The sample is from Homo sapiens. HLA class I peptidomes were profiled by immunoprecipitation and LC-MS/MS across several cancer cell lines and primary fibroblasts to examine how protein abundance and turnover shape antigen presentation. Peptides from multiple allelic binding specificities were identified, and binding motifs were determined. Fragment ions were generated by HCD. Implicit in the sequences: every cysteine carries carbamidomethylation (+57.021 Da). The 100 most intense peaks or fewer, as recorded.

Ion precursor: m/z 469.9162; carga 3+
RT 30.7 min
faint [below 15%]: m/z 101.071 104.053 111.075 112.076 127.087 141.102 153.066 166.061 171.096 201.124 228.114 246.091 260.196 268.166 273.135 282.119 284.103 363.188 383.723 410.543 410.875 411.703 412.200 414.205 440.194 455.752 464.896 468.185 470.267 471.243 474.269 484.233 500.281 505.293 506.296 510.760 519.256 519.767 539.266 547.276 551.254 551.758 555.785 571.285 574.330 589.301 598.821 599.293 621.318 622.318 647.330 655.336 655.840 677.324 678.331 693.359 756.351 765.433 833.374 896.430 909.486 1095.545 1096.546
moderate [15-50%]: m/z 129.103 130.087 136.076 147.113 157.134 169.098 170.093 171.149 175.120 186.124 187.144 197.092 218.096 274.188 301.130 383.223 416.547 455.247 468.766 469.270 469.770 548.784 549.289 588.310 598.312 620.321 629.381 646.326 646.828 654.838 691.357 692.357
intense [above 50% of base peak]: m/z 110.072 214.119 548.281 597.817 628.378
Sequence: VNVGEGSHPERVK, 0.99
Mods: none
Theoretical neutral mass: 1406.7266 Da
Matched intensity: 50%
Cleavages seen: 8 of 12
Protein match: Filamin-C (FLNC, Q14315)
Neutral mass: 1406.727 Da
Order not fixed by the main ion series: G6-S7, P9-V12
Fragment annotation: H immonium = 110.072; H immonium isotope = 111.075; y_1-H2O = 129.103; y_1-NH3 = 130.087; y_1 = 147.113; a_2 = 186.124; b_2-NH3 = 197.092; b_2 = 214.119; GSH internal = 282.119; y_6++ = 383.223; y_6++ isotope = 383.723; y_8++ = 455.247; y_8++ isotope = 455.752; y_9-H2O++ = 510.760; y_9++ = 519.767; y_10-H2O++ = 539.266; y_10++ = 548.281; y_10++ isotope = 548.784; y_10++ 2nd isotope = 549.289; y_11-NH3++ = 589.301; y_11++ = 597.817; y_5 = 628.378; y_5 isotope = 629.381; y_12-NH3++ = 646.326; y_12-NH3++ isotope = 646.828; y_12-NH3++ 2nd isotope = 647.330; y_12++ = 654.838; y_12++ isotope = 655.336; y_12++ 2nd isotope = 655.840; y_6 = 765.433; y_8 = 909.486; y_10 = 1095.545; y_10 isotope = 1096.546